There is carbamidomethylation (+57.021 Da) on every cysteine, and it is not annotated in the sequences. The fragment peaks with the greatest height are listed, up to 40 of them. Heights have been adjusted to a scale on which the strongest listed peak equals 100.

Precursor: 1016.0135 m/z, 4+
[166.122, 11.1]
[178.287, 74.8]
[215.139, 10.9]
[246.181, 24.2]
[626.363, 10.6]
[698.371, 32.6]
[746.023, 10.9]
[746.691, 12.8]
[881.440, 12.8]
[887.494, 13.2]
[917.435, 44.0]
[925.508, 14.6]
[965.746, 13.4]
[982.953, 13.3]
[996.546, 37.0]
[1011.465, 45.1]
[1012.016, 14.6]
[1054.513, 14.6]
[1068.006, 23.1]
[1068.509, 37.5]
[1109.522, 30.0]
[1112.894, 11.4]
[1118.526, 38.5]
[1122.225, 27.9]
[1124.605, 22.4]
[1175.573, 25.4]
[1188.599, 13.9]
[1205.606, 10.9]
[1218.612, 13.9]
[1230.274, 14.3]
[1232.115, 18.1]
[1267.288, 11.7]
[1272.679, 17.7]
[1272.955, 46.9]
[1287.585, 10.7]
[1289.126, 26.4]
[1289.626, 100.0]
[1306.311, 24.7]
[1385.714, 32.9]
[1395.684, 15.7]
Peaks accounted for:
y2 246.181
y6 698.371
y8 925.508
y9 996.546
y10 1124.605
y12 1385.714
b15++ 917.435
b16++ 982.953
b17++ 1011.465
b18++ 1068.006
b19++ 1118.526
b19+++ 746.023
b22++ 1289.126
b24++ 1395.684
b19-H2O++ 1109.522
internal TI 215.139
b18++ isotope 1068.509
Suggested sequence: SDTQRELEETIRPYDMGITLLDVNFQAARPPEEVK
Reliability: highly likely, 90%
Mods: none
Precursor mass error: +0.9 ppm
Matched intensity: 47%
Bond coverage: 13 of 34
Protein match: Protein HflK (hflK, P0ABC8)
Residues: 214-248
Taxon: Escherichia coli
Neutral mass: 4060.025 Da
Order not shown by the fragments: S1-D15, L20-D22, A28-R29, P30-E33, V34-K35

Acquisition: The material is from Escherichia coli. Sample conditions: run type: fraction series; strain: K12; material: affinity pull-down eluate from cell lysate; genotype: SPA-tagged yacL; treatment: anti-FLAG pull-down, bait YacL; extract: sulfo-SDA crosslinked tryptic peptides, peptide size exclusion fraction; fraction: SEC fraction 06. Digestion was done with trypsin. Source instrument: Orbitrap Fusion Lumos.